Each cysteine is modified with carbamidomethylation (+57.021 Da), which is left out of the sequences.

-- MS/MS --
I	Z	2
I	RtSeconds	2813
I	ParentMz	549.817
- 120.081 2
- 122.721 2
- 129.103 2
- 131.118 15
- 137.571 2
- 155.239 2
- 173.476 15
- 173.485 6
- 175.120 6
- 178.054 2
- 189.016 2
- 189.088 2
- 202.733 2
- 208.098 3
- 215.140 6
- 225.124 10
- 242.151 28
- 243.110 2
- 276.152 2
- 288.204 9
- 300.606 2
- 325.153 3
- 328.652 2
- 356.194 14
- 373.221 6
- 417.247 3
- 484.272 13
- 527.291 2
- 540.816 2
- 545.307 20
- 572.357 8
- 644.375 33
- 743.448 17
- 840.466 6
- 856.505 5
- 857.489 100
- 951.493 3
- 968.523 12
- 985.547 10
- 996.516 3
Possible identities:
  IQNVVQELR - 0.99
Cleavages seen: 8 of 8; From protein: Transcription termination/antitermination protein NusA (nusA, Q72EQ9); Residues: 262-270; Organism: Nitratidesulfovibrio vulgaris
Peak labels:
y1: 175.120
b2-NH3: 225.124
b2: 242.151
internal-QN: 243.110
y2: 288.204
b3: 356.194
y3: 417.247
y8-H2O++: 484.272
y4-H2O: 527.291
parent-H2O++: 540.816
y4: 545.307
y5: 644.375
y6: 743.448
y7-NH3: 840.466
y7: 857.489
y8-NH3: 968.523
y8: 985.547

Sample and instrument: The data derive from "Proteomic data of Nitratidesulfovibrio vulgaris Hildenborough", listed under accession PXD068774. The sample derives from Nitratidesulfovibrio vulgaris str. Hildenborough. Experimental condition: strain: Hildenborough DSM 644; material: whole cell pellet; treatment: no sulfamethoxazole; dose: 0 µM; medium: hydrogen, acetate, sulfate; time: day 31, late stationary phase; extract: tryptic digest of crude extract. Proteolytic enzyme: trypsin. MS/MS on Orbitrap Fusion, fragmentation by HCD.